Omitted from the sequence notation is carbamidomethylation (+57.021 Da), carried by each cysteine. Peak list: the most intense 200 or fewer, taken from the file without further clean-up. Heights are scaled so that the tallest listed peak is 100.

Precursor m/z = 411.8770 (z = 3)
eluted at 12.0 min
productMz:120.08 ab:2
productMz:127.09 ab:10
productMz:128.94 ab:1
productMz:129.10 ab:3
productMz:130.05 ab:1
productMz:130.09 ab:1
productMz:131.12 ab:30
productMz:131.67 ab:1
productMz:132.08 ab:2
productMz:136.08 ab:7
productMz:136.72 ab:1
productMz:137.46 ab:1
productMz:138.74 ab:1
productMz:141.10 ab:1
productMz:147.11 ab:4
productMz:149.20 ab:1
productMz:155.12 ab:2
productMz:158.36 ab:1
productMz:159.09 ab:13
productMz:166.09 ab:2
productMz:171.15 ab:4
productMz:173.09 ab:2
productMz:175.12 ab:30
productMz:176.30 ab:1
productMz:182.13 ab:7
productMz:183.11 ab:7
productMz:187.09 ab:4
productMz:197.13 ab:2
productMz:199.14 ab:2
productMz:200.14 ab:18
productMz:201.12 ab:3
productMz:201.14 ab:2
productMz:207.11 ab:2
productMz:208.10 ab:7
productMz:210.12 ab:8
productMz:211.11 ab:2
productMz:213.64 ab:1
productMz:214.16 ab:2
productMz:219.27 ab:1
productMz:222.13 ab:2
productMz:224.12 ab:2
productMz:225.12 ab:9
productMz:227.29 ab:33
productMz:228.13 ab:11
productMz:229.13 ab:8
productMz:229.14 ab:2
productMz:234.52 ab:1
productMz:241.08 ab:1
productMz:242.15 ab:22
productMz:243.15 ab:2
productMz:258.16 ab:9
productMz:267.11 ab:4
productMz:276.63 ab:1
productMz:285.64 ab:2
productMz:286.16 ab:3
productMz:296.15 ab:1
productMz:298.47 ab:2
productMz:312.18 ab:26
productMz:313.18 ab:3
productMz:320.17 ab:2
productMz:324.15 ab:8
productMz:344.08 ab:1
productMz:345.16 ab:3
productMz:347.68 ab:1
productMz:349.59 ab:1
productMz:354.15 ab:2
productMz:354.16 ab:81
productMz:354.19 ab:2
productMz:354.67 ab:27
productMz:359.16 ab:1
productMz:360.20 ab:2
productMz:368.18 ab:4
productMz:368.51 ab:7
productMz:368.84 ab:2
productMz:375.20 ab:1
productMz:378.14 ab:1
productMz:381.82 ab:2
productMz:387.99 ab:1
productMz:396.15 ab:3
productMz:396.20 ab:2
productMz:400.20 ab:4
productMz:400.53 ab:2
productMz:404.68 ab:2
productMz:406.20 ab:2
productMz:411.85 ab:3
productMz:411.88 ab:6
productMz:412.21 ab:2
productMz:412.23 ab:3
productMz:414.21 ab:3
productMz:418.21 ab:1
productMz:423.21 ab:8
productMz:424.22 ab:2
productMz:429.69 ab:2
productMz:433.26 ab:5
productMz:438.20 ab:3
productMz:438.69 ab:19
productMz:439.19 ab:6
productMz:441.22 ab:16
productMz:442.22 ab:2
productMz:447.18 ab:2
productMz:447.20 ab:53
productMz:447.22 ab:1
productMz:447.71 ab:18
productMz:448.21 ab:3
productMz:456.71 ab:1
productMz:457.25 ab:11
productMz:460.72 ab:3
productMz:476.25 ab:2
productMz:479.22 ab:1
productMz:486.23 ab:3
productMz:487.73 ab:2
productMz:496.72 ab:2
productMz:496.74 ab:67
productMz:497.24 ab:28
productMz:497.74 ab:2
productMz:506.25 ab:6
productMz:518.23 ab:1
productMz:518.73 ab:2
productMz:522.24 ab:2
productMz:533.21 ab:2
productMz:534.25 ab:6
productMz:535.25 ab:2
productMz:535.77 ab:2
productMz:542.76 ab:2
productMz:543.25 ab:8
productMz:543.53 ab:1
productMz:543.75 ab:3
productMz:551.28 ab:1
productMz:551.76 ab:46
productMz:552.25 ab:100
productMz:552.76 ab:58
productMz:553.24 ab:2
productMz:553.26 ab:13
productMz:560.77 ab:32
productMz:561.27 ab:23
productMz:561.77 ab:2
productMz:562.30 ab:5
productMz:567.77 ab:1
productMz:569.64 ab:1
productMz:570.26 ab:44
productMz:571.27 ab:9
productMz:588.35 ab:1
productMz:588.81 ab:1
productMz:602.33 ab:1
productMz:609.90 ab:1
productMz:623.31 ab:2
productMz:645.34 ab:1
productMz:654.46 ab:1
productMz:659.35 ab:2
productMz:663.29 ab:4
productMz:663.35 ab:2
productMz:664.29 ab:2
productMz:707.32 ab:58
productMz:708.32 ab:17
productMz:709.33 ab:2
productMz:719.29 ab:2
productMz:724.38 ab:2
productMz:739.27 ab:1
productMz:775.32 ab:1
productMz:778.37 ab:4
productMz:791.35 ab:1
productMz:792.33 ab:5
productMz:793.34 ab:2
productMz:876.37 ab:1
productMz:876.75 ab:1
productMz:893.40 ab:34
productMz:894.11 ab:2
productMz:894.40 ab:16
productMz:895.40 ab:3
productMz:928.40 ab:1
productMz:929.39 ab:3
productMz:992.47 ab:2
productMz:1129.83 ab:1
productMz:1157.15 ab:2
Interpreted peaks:
mz,ion
175.12,y1
312.18,y2
441.22,y3
570.26,y4
285.64,y4^2+
707.32,y5
354.16,y5^2+
893.40,y6
447.20,y6^2+
298.47,y6^3+
992.47,y7
496.74,y7^2+
560.77,y8^2+
242.15,b2
423.21,y3-H2O
552.25,y4-H2O
553.24,y4-NH3
276.63,y4-H2O^2+
345.16,y5-H2O^2+
876.37,y6-NH3
438.20,y6-H2O^2+
438.69,y6-NH3^2+
487.73,y7-H2O^2+
551.76,y8-H2O^2+
225.12,b2-NH3
214.16,a2
406.20,parent-NH3^3+
411.88,parent^3+
200.14,int. QV-CO
228.13,int. QV
258.16,int. VW-CO
267.11,int. HE
286.16,int. VW
296.15,int. WH-CO
324.15,int. WH
378.14,int. HEE-H2O
396.15,int. HEE
414.21,int. QVW
533.21,int. HEEH
159.09,imm(W)
201.14,int. QV-CO 13C
229.14,int. QV 13C
243.15,b2 13C
313.18,y2 13C
354.67,y5^2+ 13C
412.21,parent^3+ 13C
424.22,y3-H2O 13C
439.19,y6-NH3^2+ 13C
442.22,y3 13C
447.71,y6^2+ 13C
448.21,y6^2+ 13C2
497.24,y7^2+ 13C
497.74,y7^2+ 13C2
553.26,y4-H2O 13C
561.27,y8^2+ 13C
561.77,y8^2+ 13C2
571.27,y4 13C
708.32,y5 13C
709.33,y5 13C2
894.40,y6 13C
895.40,y6 13C2
Candidate: IQVWHEEHR 0.99
PTMs: none; Share of listed intensity explained: 70%; Backbone bonds with an ion: 8 of 8; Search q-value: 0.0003; Organism: Homo sapiens; Observed mass: 1232.609 Da

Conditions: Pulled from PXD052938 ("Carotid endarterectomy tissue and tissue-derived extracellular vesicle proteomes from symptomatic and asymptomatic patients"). Sample species: Homo sapiens. The enzyme used for digestion was trypsin. The mass spectrometer used was Orbitrap Exploris 480, with HCD as the fragmentation method.